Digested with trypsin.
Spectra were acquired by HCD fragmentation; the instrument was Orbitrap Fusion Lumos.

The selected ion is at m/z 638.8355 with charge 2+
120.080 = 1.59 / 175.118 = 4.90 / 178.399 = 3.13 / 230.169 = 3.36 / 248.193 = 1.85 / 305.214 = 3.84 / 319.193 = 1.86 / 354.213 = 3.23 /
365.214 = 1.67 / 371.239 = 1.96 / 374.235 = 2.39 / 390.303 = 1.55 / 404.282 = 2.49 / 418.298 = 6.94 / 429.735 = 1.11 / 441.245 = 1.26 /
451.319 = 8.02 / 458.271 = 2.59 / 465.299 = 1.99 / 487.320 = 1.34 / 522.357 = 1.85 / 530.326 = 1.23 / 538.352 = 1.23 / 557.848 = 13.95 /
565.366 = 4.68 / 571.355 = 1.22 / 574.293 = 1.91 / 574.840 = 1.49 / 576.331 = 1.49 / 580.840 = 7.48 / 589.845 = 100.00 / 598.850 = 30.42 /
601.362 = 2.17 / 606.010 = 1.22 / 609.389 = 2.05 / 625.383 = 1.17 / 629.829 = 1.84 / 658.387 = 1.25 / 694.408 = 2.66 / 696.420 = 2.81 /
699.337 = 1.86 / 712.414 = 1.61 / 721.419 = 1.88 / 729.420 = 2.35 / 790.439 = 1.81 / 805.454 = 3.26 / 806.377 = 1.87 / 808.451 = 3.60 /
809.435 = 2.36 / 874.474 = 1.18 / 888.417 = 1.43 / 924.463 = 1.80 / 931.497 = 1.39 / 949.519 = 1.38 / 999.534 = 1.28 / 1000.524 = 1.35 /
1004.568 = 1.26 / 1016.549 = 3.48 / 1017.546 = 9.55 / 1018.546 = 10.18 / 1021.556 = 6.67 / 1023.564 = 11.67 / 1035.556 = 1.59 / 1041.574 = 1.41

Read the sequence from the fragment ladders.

Precursor m/z 638.8355 at 2+ works out to 1275.656 Da neutral mass.

y ladder, starting at 19.018 for water plus a proton, read from the C-terminus:
y1 175.118: +156.100 = R
y3 371.239: +196.121 = tentatively P + V, order unknown
y4 458.271: +87.032 = S
y5 571.355: +113.084 = L/I
y6 658.387: +87.032 = S
y7 805.454: +147.067 = F
Taking the last y ion from MH+ leaves 471.21 = S(+79.97) with the terminal +304.21

What the steps support is [+304.2071]-S[+79.9663]FSLS<196.121>R; they leave the rest open. Read L as L or I.

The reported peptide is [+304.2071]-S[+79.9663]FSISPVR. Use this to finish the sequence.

The gap of 196.121 is PV, calculated 196.121.
The whole peptide comes to 1275.655 Da, against 1275.656 measured.

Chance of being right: 99%
Peak labels: 175.118 [y1], 371.239 [y3], 458.271 [y4], 571.355 [y5], 658.387 [y6], 805.454 [y7], 354.213 [y3-NH3], 441.245 [y4-NH3], 721.419 [b4-H3PO4], 808.451 [b5-H3PO4], 888.417 [b5-H2O], 1004.568 [b7-H3PO4], 589.845 [parent-H3PO4(2+)], 629.829 [parent-H2O(2+)], 120.080 [imm(F)], 305.214 [intact tag]